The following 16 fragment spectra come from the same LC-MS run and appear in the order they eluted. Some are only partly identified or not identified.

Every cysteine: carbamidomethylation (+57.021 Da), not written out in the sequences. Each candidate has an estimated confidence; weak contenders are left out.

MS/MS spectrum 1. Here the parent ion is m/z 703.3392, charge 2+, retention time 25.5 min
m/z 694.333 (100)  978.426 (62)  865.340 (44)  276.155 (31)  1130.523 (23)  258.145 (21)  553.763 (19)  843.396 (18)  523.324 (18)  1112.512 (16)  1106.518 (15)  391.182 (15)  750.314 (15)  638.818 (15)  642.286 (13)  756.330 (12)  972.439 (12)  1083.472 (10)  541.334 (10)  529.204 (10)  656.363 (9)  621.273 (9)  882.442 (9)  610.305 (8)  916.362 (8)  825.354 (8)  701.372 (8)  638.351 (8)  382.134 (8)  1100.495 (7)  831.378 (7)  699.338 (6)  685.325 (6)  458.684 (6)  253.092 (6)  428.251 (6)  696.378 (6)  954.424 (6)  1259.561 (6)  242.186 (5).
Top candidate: EGLKLDETEDEK (prob. 99%)
Chemical formula: C58H96N14O26
Calculated mass: 1404.6620 Da
Neutral mass: 1404.664 Da
What each peak is:
m/z 694.333 (100)[precursor-H2O(2+)]  978.426 (62)[y8]  865.340 (44)[y7]  276.155 (31)[y2]  1130.523 (23)[b10]  258.145 (21)[y2-H2O]  553.763 (19)[y9(2+)]  843.396 (18)[none]  523.324 (18)[b5-H2O]  1112.512 (16)[b10-H2O]  1106.518 (15)[y9]  391.182 (15)[y3]  750.314 (15)[y6]  638.818 (15)[y11(2+)]  642.286 (13)[none]  756.330 (12)[none]  972.439 (12)[none]  1083.472 (10)[none]  541.334 (10)[b5]  529.204 (10)[none]  656.363 (9)[b6]  621.273 (9)[y5]  882.442 (9)[none]  610.305 (8)[y10(2+)]  916.362 (8)[none]  825.354 (8)[none]  701.372 (8)[none]  638.351 (8)[b6-H2O]  382.134 (8)[none]  1100.495 (7)[none]  831.378 (7)[none]  699.338 (6)[none]  685.325 (6)[none]  458.684 (6)[none]  253.092 (6)[none]  428.251 (6)[b4]  696.378 (6)[none]  954.424 (6)[none]  1259.561 (6)[b11]  242.186 (5)[internal-LK].

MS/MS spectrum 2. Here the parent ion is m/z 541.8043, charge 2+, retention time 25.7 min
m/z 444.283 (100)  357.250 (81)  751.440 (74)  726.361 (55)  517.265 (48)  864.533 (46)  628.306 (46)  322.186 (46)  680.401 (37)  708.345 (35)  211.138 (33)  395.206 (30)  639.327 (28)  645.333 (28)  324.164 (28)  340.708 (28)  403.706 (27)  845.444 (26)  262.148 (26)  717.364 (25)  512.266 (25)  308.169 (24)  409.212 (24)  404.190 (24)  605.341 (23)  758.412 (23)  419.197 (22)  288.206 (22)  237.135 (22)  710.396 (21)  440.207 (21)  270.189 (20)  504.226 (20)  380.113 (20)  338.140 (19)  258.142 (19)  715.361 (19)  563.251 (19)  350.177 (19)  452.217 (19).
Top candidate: SMIAHVSPLK (prob. 99%)
Chemical formula: C48H83N13O13S
Calculated mass: 1081.5954 Da
Neutral mass: 1081.594 Da
What each peak is:
m/z 444.283 (100)[y4]  357.250 (81)[y3]  751.440 (74)[y7]  726.361 (55)[b7]  517.265 (48)[none]  864.533 (46)[y8]  628.306 (46)[none]  322.186 (46)[internal-IAH]  680.401 (37)[y6]  708.345 (35)[b7-H2O]  211.138 (33)[none]  395.206 (30)[internal-AHVS]  639.327 (28)[b6]  645.333 (28)[none]  324.164 (28)[internal-HVS]  340.708 (28)[y6(2+)]  403.706 (27)[none]  845.444 (26)[none]  262.148 (26)[none]  717.364 (25)[none]  512.266 (25)[none]  308.169 (24)[internal-AHV]  409.212 (24)[none]  404.190 (24)[none]  605.341 (23)[none]  758.412 (23)[none]  419.197 (22)[none]  288.206 (22)[none]  237.135 (22)[none]  710.396 (21)[none]  440.207 (21)[none]  270.189 (20)[none]  504.226 (20)[none]  380.113 (20)[none]  338.140 (19)[none]  258.142 (19)[none]  715.361 (19)[none]  563.251 (19)[none]  350.177 (19)[none]  452.217 (19)[none].

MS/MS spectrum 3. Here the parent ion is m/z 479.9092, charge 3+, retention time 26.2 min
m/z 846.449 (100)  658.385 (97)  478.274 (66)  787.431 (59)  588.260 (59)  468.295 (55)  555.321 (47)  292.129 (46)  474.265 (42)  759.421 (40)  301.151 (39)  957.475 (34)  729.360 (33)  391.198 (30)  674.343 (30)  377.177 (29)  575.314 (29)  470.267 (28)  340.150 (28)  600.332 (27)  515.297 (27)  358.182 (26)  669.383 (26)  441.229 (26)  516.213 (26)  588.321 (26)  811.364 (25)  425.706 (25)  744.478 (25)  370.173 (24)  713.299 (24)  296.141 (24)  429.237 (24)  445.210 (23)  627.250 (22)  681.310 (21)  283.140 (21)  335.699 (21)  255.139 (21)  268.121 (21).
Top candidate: NSVYQSGFSHALK (prob. 90%)
Chemical formula: C64H96N18O20
Calculated mass: 1436.7048 Da
Neutral mass: 1436.706 Da
What each peak is:
m/z 846.449 (100)[y8]  658.385 (97)[none]  478.274 (66)[none]  787.431 (59)[none]  588.260 (59)[none]  468.295 (55)[y4]  555.321 (47)[y5]  292.129 (46)[internal-SGF]  474.265 (42)[none]  759.421 (40)[y7]  301.151 (39)[b3]  957.475 (34)[y9-NH3]  729.360 (33)[none]  391.198 (30)[internal-VYQ]  674.343 (30)[none]  377.177 (29)[none]  575.314 (29)[none]  470.267 (28)[none]  340.150 (28)[none]  600.332 (27)[none]  515.297 (27)[none]  358.182 (26)[none]  669.383 (26)[none]  441.229 (26)[none]  516.213 (26)[none]  588.321 (26)[none]  811.364 (25)[none]  425.706 (25)[none]  744.478 (25)[none]  370.173 (24)[none]  713.299 (24)[none]  296.141 (24)[none]  429.237 (24)[none]  445.210 (23)[none]  627.250 (22)[none]  681.310 (21)[none]  283.140 (21)[b3-H2O]  335.699 (21)[none]  255.139 (21)[none]  268.121 (21)[none].

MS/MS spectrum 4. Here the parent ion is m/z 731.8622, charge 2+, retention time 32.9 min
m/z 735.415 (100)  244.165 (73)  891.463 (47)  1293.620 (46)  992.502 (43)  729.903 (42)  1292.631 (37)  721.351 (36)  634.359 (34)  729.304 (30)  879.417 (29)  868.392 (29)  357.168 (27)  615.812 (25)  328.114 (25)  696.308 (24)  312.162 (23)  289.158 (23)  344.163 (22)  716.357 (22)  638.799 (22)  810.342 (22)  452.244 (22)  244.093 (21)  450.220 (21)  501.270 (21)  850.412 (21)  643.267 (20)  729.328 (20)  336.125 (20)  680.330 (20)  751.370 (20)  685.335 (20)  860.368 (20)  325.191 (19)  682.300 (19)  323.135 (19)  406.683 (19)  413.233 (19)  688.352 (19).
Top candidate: AVGDQTEQNYLPK (prob. 90%)
Chemical formula: C63H99N17O23
Calculated mass: 1461.7100 Da
Neutral mass: 1461.710 Da
What each peak is:
m/z 735.415 (100)[none]  244.165 (73)[y2]  891.463 (47)[y7]  1293.620 (46)[none]  992.502 (43)[y8]  729.903 (42)[none]  1292.631 (37)[y11]  721.351 (36)[none]  634.359 (34)[y5]  729.304 (30)[none]  879.417 (29)[none]  868.392 (29)[none]  357.168 (27)[none]  615.812 (25)[none]  328.114 (25)[none]  696.308 (24)[none]  312.162 (23)[none]  289.158 (23)[none]  344.163 (22)[none]  716.357 (22)[none]  638.799 (22)[none]  810.342 (22)[none]  452.244 (22)[none]  244.093 (21)[none]  450.220 (21)[none]  501.270 (21)[none]  850.412 (21)[none]  643.267 (20)[none]  729.328 (20)[none]  336.125 (20)[none]  680.330 (20)[none]  751.370 (20)[none]  685.335 (20)[none]  860.368 (20)[none]  325.191 (19)[none]  682.300 (19)[none]  323.135 (19)[none]  406.683 (19)[none]  413.233 (19)[none]  688.352 (19)[none].

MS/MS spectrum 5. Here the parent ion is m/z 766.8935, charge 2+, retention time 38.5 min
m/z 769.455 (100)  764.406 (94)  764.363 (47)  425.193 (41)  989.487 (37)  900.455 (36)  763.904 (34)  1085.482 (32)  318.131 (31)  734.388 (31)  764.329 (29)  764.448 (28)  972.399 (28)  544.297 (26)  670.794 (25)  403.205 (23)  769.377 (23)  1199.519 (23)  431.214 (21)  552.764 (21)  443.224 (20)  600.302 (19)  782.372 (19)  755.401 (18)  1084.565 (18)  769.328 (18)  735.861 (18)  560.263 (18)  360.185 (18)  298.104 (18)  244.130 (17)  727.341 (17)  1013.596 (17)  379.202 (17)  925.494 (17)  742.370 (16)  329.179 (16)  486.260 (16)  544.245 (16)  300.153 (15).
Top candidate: TTDLISQHVIM[Oxidation]MK (prob. 55%); alternatively TTDLISQHVIMM[Oxidation]K (prob. 35%)
The peaks do not settle the modification site.
Neutral mass: 1531.772 Da
What each peak is (first sequence):
m/z 769.455 (100)[none]  764.406 (94)[none]  764.363 (47)[none]  425.193 (41)[y3]  989.487 (37)[y8]  900.455 (36)[none]  763.904 (34)[none]  1085.482 (32)[none]  318.131 (31)[b3]  734.388 (31)[none]  764.329 (29)[none]  764.448 (28)[none]  972.399 (28)[none]  544.297 (26)[b5]  670.794 (25)[none]  403.205 (23)[none]  769.377 (23)[none]  1199.519 (23)[none]  431.214 (21)[b4]  552.764 (21)[none]  443.224 (20)[y7-NH3(2+)]  600.302 (19)[none]  782.372 (19)[none]  755.401 (18)[none]  1084.565 (18)[y9-H2O]  769.328 (18)[none]  735.861 (18)[none]  560.263 (18)[none]  360.185 (18)[none]  298.104 (18)[none]  244.130 (17)[none]  727.341 (17)[none]  1013.596 (17)[none]  379.202 (17)[none]  925.494 (17)[y8-CH4SO]  742.370 (16)[b7-NH3]  329.179 (16)[none]  486.260 (16)[none]  544.245 (16)[none]  300.153 (15)[none].

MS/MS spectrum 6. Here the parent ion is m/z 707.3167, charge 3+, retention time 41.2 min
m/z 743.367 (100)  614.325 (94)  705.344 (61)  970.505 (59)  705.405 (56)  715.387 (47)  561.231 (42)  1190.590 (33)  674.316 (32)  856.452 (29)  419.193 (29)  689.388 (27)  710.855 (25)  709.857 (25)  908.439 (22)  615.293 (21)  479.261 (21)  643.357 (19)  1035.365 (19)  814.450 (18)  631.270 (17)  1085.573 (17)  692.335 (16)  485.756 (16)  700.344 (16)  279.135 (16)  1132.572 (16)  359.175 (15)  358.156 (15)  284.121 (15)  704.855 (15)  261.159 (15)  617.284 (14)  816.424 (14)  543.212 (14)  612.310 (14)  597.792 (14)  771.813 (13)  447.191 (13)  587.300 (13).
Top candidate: SDHCFEMQDGVVHVFANK (prob. 90%)
Chemical formula: C91H134N26O29S2
Calculated mass: 2118.9251 Da
Neutral mass: 2118.928 Da
What each peak is:
m/z 743.367 (100)[none]  614.325 (94)[none]  705.344 (61)[none]  970.505 (59)[none]  705.405 (56)[none]  715.387 (47)[y6]  561.231 (42)[none]  1190.590 (33)[none]  674.316 (32)[none]  856.452 (29)[none]  419.193 (29)[none]  689.388 (27)[none]  710.855 (25)[none]  709.857 (25)[none]  908.439 (22)[none]  615.293 (21)[none]  479.261 (21)[y4]  643.357 (19)[none]  1035.365 (19)[b8]  814.450 (18)[y7]  631.270 (17)[none]  1085.573 (17)[y10]  692.335 (16)[none]  485.756 (16)[none]  700.344 (16)[none]  279.135 (16)[none]  1132.572 (16)[none]  359.175 (15)[none]  358.156 (15)[none]  284.121 (15)[none]  704.855 (15)[none]  261.159 (15)[y2]  617.284 (14)[none]  816.424 (14)[none]  543.212 (14)[none]  612.310 (14)[none]  597.792 (14)[none]  771.813 (13)[b13(2+)]  447.191 (13)[none]  587.300 (13)[none].

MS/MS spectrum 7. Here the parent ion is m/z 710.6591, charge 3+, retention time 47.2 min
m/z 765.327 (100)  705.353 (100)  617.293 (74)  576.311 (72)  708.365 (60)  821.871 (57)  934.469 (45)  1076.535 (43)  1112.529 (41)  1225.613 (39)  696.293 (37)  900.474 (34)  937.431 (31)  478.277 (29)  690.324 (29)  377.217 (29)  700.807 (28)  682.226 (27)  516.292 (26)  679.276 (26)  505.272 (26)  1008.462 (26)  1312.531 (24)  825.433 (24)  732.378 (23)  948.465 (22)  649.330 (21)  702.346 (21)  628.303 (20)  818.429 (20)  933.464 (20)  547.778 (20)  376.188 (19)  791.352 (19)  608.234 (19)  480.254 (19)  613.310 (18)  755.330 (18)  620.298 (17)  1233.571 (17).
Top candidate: QFYEGALEDGSDIEAQTTR (prob. 90%)
Chemical formula: C90H136N24O36
Calculated mass: 2128.9549 Da
Neutral mass: 2128.955 Da
What each peak is:
m/z 765.327 (100)[none]  705.353 (100)[y6]  617.293 (74)[none]  576.311 (72)[y5]  708.365 (60)[none]  821.871 (57)[none]  934.469 (45)[none]  1076.535 (43)[none]  1112.529 (41)[none]  1225.613 (39)[none]  696.293 (37)[b6]  900.474 (34)[none]  937.431 (31)[none]  478.277 (29)[none]  690.324 (29)[none]  377.217 (29)[y3]  700.807 (28)[none]  682.226 (27)[none]  516.292 (26)[none]  679.276 (26)[b6-NH3]  505.272 (26)[y4]  1008.462 (26)[none]  1312.531 (24)[b12]  825.433 (24)[none]  732.378 (23)[none]  948.465 (22)[none]  649.330 (21)[none]  702.346 (21)[none]  628.303 (20)[none]  818.429 (20)[y7]  933.464 (20)[y8]  547.778 (20)[none]  376.188 (19)[none]  791.352 (19)[none]  608.234 (19)[b5-NH3]  480.254 (19)[none]  613.310 (18)[none]  755.330 (18)[none]  620.298 (17)[none]  1233.571 (17)[none].

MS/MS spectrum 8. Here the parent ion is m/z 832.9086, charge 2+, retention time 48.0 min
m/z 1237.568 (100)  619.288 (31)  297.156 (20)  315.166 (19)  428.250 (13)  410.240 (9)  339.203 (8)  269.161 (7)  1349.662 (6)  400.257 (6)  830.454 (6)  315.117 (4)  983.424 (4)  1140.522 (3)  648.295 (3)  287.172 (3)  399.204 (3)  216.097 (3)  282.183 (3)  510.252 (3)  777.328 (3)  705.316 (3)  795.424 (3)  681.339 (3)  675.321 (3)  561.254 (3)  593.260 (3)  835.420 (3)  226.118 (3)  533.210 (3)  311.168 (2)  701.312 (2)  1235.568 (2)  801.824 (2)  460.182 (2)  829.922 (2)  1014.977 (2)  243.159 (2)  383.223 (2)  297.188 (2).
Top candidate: GASVIPCGEIYGQWK (prob. 90%)
Chemical formula: C75H113N19O22S
Calculated mass: 1663.8028 Da
Neutral mass: 1663.803 Da
What each peak is:
m/z 1237.568 (100)[y10]  619.288 (31)[y10(2+)]  297.156 (20)[b4-H2O]  315.166 (19)[b4]  428.250 (13)[b5]  410.240 (9)[b5-H2O]  339.203 (8)[none]  269.161 (7)[none]  1349.662 (6)[none]  400.257 (6)[a5]  830.454 (6)[none]  315.117 (4)[none]  983.424 (4)[none]  1140.522 (3)[y9]  648.295 (3)[none]  287.172 (3)[a4]  399.204 (3)[none]  216.097 (3)[b3]  282.183 (3)[none]  510.252 (3)[none]  777.328 (3)[none]  705.316 (3)[none]  795.424 (3)[none]  681.339 (3)[y5]  675.321 (3)[none]  561.254 (3)[none]  593.260 (3)[none]  835.420 (3)[none]  226.118 (3)[none]  533.210 (3)[none]  311.168 (2)[none]  701.312 (2)[none]  1235.568 (2)[none]  801.824 (2)[none]  460.182 (2)[none]  829.922 (2)[none]  1014.977 (2)[none]  243.159 (2)[none]  383.223 (2)[none]  297.188 (2)[none].

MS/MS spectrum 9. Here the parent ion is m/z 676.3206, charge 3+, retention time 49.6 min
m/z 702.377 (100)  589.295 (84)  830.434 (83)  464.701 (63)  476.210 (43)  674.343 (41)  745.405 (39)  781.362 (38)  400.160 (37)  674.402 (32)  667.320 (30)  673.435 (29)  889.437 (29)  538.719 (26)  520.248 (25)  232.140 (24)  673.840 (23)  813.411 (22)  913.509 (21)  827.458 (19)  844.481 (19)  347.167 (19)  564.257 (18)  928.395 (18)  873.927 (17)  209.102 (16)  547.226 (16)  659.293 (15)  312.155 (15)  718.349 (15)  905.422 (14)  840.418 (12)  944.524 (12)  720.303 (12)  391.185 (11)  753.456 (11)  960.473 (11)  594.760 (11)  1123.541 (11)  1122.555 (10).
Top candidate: AVSDSQDTTDYVDLEQLK (prob. 60%); alternatively other (prob. 40%)
Neutral mass: 2025.940 Da
What each peak is:
m/z 702.377 (100)[none]  589.295 (84)[none]  830.434 (83)[none]  464.701 (63)[none]  476.210 (43)[none]  674.343 (41)[none]  745.405 (39)[y6]  781.362 (38)[none]  400.160 (37)[none]  674.402 (32)[none]  667.320 (30)[none]  673.435 (29)[none]  889.437 (29)[none]  538.719 (26)[none]  520.248 (25)[none]  232.140 (24)[none]  673.840 (23)[none]  813.411 (22)[none]  913.509 (21)[none]  827.458 (19)[y7-NH3]  844.481 (19)[y7]  347.167 (19)[none]  564.257 (18)[none]  928.395 (18)[none]  873.927 (17)[none]  209.102 (16)[none]  547.226 (16)[none]  659.293 (15)[none]  312.155 (15)[none]  718.349 (15)[none]  905.422 (14)[none]  840.418 (12)[none]  944.524 (12)[none]  720.303 (12)[none]  391.185 (11)[none]  753.456 (11)[none]  960.473 (11)[none]  594.760 (11)[none]  1123.541 (11)[none]  1122.555 (10)[y9].

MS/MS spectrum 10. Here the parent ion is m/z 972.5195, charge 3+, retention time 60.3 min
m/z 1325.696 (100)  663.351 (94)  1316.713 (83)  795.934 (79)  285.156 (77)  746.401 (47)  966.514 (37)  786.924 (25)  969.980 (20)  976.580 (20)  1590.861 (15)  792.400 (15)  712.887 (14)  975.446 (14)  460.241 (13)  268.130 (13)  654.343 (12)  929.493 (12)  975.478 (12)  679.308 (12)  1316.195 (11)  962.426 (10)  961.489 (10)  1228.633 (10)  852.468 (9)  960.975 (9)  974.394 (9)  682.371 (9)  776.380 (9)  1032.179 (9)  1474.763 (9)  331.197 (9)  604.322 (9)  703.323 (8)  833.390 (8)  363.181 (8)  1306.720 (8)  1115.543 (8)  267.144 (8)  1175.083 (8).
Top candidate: QGVPSINRPSLDVQVPLGELLNEEPSK (prob. 90%)
Chemical formula: C127H211N35O43
Calculated mass: 2914.5400 Da
Neutral mass: 2914.537 Da
What each peak is:
m/z 1325.696 (100)[y12]  663.351 (94)[y12(2+)]  1316.713 (83)[none]  795.934 (79)[b15(2+)]  285.156 (77)[b3]  746.401 (47)[b14(2+)]  966.514 (37)[precursor-H2O(3+)]  786.924 (25)[b15-H2O(2+)]  969.980 (20)[none]  976.580 (20)[none]  1590.861 (15)[b15]  792.400 (15)[none]  712.887 (14)[y13(2+)]  975.446 (14)[none]  460.241 (13)[y4]  268.130 (13)[b3-NH3]  654.343 (12)[y12-H2O(2+)]  929.493 (12)[y8]  975.478 (12)[none]  679.308 (12)[none]  1316.195 (11)[y24(2+)]  962.426 (10)[none]  961.489 (10)[none]  1228.633 (10)[y11]  852.468 (9)[b8]  960.975 (9)[none]  974.394 (9)[none]  682.371 (9)[b13(2+)]  776.380 (9)[none]  1032.179 (9)[none]  1474.763 (9)[b14-NH3]  331.197 (9)[y3]  604.322 (9)[none]  703.323 (8)[y6]  833.390 (8)[none]  363.181 (8)[none]  1306.720 (8)[none]  1115.543 (8)[none]  267.144 (8)[b3-H2O]  1175.083 (8)[none].

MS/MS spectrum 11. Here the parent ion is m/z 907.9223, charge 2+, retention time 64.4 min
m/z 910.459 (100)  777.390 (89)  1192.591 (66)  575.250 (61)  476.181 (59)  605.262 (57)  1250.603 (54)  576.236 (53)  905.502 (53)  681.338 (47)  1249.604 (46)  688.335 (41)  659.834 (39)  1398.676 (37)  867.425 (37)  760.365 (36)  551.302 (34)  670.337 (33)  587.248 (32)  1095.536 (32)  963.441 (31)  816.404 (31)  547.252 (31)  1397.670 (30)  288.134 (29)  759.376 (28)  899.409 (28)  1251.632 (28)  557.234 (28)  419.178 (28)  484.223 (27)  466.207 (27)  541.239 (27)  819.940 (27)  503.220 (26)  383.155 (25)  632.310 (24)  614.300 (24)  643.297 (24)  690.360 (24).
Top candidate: TTSEFGPIDWMGAGFAK (prob. 90%)
Chemical formula: C83H119N19O25S
Calculated mass: 1813.8345 Da
Neutral mass: 1813.830 Da
What each peak is:
m/z 910.459 (100)[none]  777.390 (89)[none]  1192.591 (66)[y11]  575.250 (61)[none]  476.181 (59)[none]  605.262 (57)[b6-H2O]  1250.603 (54)[y12 13C]  576.236 (53)[none]  905.502 (53)[none]  681.338 (47)[y7]  1249.604 (46)[y12]  688.335 (41)[none]  659.834 (39)[none]  1398.676 (37)[none]  867.425 (37)[y8]  760.365 (36)[none]  551.302 (34)[none]  670.337 (33)[none]  587.248 (32)[none]  1095.536 (32)[y10]  963.441 (31)[none]  816.404 (31)[none]  547.252 (31)[none]  1397.670 (30)[none]  288.134 (29)[none]  759.376 (28)[none]  899.409 (28)[precursor-NH3(2+)]  1251.632 (28)[none]  557.234 (28)[none]  419.178 (28)[b4]  484.223 (27)[none]  466.207 (27)[none]  541.239 (27)[none]  819.940 (27)[none]  503.220 (26)[none]  383.155 (25)[none]  632.310 (24)[none]  614.300 (24)[none]  643.297 (24)[internal-PIDWM]  690.360 (24)[none].

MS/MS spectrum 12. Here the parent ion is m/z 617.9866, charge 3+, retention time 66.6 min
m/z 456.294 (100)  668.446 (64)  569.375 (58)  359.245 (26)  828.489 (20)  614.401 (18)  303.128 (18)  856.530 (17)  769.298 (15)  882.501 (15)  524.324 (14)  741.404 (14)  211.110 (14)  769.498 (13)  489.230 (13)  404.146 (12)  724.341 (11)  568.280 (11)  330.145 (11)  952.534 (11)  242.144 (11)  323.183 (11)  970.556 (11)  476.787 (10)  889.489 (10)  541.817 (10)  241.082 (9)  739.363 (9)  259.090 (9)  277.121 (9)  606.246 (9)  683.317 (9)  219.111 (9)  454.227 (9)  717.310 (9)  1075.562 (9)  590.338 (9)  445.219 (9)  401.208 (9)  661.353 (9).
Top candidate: EAFEEYINSTVLPALR (prob. 99%)
Chemical formula: C84H130N20O27
Calculated mass: 1850.9414 Da
Neutral mass: 1850.938 Da
What each peak is:
m/z 456.294 (100)[y4]  668.446 (64)[y6]  569.375 (58)[y5]  359.245 (26)[y3]  828.489 (20)[none]  614.401 (18)[none]  303.128 (18)[internal-NST]  856.530 (17)[y8]  769.298 (15)[b6]  882.501 (15)[none]  524.324 (14)[none]  741.404 (14)[none]  211.110 (14)[none]  769.498 (13)[y7]  489.230 (13)[none]  404.146 (12)[none]  724.341 (11)[none]  568.280 (11)[none]  330.145 (11)[b3-H2O]  952.534 (11)[none]  242.144 (11)[none]  323.183 (11)[none]  970.556 (11)[y9]  476.787 (10)[y9-H2O(2+)]  889.489 (10)[none]  541.817 (10)[none]  241.082 (9)[none]  739.363 (9)[none]  259.090 (9)[none]  277.121 (9)[internal-FE]  606.246 (9)[b5]  683.317 (9)[none]  219.111 (9)[internal-AF]  454.227 (9)[none]  717.310 (9)[none]  1075.562 (9)[none]  590.338 (9)[none]  445.219 (9)[none]  401.208 (9)[none]  661.353 (9)[none].

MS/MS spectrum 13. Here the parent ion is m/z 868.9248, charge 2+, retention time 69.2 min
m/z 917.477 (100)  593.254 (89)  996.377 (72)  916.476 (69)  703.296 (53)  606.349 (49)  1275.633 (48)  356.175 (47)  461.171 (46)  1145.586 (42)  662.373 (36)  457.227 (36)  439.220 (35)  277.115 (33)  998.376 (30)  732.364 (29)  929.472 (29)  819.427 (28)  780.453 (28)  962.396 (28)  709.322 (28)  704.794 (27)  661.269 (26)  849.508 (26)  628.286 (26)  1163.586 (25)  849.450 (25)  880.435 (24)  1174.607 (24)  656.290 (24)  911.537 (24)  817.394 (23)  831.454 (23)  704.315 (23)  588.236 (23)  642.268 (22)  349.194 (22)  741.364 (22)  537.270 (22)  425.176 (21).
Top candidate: MAEEICDLLLSDLSK (prob. 90%)
Chemical formula: C73H125N17O27S2
Calculated mass: 1735.8372 Da
Neutral mass: 1735.835 Da
What each peak is:
m/z 917.477 (100)[none]  593.254 (89)[none]  996.377 (72)[none]  916.476 (69)[none]  703.296 (53)[none]  606.349 (49)[none]  1275.633 (48)[none]  356.175 (47)[none]  461.171 (46)[b4]  1145.586 (42)[y10-H2O]  662.373 (36)[y6]  457.227 (36)[none]  439.220 (35)[none]  277.115 (33)[none]  998.376 (30)[none]  732.364 (29)[none]  929.472 (29)[none]  819.427 (28)[none]  780.453 (28)[none]  962.396 (28)[b8]  709.322 (28)[none]  704.794 (27)[none]  661.269 (26)[none]  849.508 (26)[none]  628.286 (26)[none]  1163.586 (25)[y10]  849.450 (25)[none]  880.435 (24)[none]  1174.607 (24)[none]  656.290 (24)[none]  911.537 (24)[none]  817.394 (23)[none]  831.454 (23)[none]  704.315 (23)[none]  588.236 (23)[none]  642.268 (22)[none]  349.194 (22)[none]  741.364 (22)[none]  537.270 (22)[none]  425.176 (21)[none].

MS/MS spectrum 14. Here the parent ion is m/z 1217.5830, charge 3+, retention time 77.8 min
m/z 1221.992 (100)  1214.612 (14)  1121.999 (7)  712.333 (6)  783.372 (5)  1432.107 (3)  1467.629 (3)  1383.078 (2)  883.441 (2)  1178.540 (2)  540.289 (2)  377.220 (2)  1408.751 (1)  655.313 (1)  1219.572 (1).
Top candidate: YVSIFSAAVDELLPEPTEAFPDDDHDILM[Oxidation]TQR (prob. 60%); alternatively other (prob. 40%)
Neutral mass: 3649.727 Da
What each peak is:
m/z 1221.992 (100)[none]  1214.612 (14)[none]  1121.999 (7)[y19(2+)]  712.333 (6)[none]  783.372 (5)[none]  1432.107 (3)[none]  1467.629 (3)[none]  1383.078 (2)[none]  883.441 (2)[none]  1178.540 (2)[y20(2+)]  540.289 (2)[none]  377.220 (2)[none]  1408.751 (1)[b13]  655.313 (1)[none]  1219.572 (1)[none].

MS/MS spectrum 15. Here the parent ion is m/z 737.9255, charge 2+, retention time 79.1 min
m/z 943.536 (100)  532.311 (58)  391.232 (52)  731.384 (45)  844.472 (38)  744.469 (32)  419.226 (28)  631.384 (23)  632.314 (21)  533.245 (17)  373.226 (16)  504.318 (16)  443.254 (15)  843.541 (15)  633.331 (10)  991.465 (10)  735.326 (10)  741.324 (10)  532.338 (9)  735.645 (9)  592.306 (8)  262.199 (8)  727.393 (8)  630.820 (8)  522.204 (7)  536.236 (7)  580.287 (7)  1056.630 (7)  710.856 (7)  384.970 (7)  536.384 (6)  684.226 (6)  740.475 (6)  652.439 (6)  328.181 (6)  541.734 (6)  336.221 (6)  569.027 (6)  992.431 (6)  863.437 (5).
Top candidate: [Gln->pyro-Glu]-QPPIIVLVVCPTR (prob. 99%)
Chemical formula: C68H115N17O17S
Calculated mass: 1473.8378 Da
Neutral mass: 1473.836 Da
What each peak is:
m/z 943.536 (100)[y8]  532.311 (58)[b5]  391.232 (52)[a4]  731.384 (45)[y6]  844.472 (38)[y7]  744.469 (32)[b7]  419.226 (28)[b4]  631.384 (23)[b6]  632.314 (21)[y5]  533.245 (17)[y4]  373.226 (16)[y3]  504.318 (16)[a5]  443.254 (15)[none]  843.541 (15)[b8]  633.331 (10)[none]  991.465 (10)[none]  735.326 (10)[none]  741.324 (10)[none]  532.338 (9)[none]  735.645 (9)[none]  592.306 (8)[none]  262.199 (8)[none]  727.393 (8)[none]  630.820 (8)[none]  522.204 (7)[none]  536.236 (7)[none]  580.287 (7)[none]  1056.630 (7)[y9]  710.856 (7)[none]  384.970 (7)[none]  536.384 (6)[internal-PIIVL]  684.226 (6)[none]  740.475 (6)[none]  652.439 (6)[none]  328.181 (6)[none]  541.734 (6)[none]  336.221 (6)[none]  569.027 (6)[none]  992.431 (6)[none]  863.437 (5)[none].

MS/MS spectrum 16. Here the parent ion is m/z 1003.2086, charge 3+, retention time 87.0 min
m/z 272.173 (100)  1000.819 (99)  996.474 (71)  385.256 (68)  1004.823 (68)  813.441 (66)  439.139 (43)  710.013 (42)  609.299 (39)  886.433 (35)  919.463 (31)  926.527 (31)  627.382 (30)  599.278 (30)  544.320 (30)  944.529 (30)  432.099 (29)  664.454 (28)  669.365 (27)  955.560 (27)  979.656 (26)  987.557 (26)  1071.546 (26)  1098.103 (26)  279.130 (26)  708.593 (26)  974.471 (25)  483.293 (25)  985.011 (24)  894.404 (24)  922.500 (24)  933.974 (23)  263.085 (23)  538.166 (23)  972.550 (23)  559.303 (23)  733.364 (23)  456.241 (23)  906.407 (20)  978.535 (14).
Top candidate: IVQMAETEANQLALLANASLLADELLPR (prob. 60%); alternatively other (prob. 40%)
Neutral mass: 3006.604 Da
What each peak is:
m/z 272.173 (100)[y2]  1000.819 (99)[none]  996.474 (71)[none]  385.256 (68)[y3]  1004.823 (68)[none]  813.441 (66)[y7]  439.139 (43)[none]  710.013 (42)[none]  609.299 (39)[none]  886.433 (35)[none]  919.463 (31)[none]  926.527 (31)[y8]  627.382 (30)[y5]  599.278 (30)[none]  544.320 (30)[none]  944.529 (30)[none]  432.099 (29)[none]  664.454 (28)[none]  669.365 (27)[none]  955.560 (27)[none]  979.656 (26)[none]  987.557 (26)[none]  1071.546 (26)[none]  1098.103 (26)[none]  279.130 (26)[none]  708.593 (26)[none]  974.471 (25)[none]  483.293 (25)[none]  985.011 (24)[none]  894.404 (24)[none]  922.500 (24)[none]  933.974 (23)[none]  263.085 (23)[none]  538.166 (23)[none]  972.550 (23)[none]  559.303 (23)[none]  733.364 (23)[none]  456.241 (23)[none]  906.407 (20)[none]  978.535 (14)[none].

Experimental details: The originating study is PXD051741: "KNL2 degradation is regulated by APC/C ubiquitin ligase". Sample source (organism): Arabidopsis thaliana. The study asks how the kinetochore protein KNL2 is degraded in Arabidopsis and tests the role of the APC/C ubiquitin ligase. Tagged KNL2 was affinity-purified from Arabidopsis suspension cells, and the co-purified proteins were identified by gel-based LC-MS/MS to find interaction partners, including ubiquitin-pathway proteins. GS-tagged KNL2 was affinity-purified on IgG magnetic beads from PSB-D cell extracts, separated by SDS-PAGE, and the gel lanes were sliced and digested in-gel with trypsin. Peptides were run on a C18 nanoLC coupled to a maXis plus UHR-QTOF with DDA and CID. Recorded for this sample: extract: IgG bead affinity purification, in-gel tryptic digest. The peptides result from digestion with trypsin. Instrument = maXis.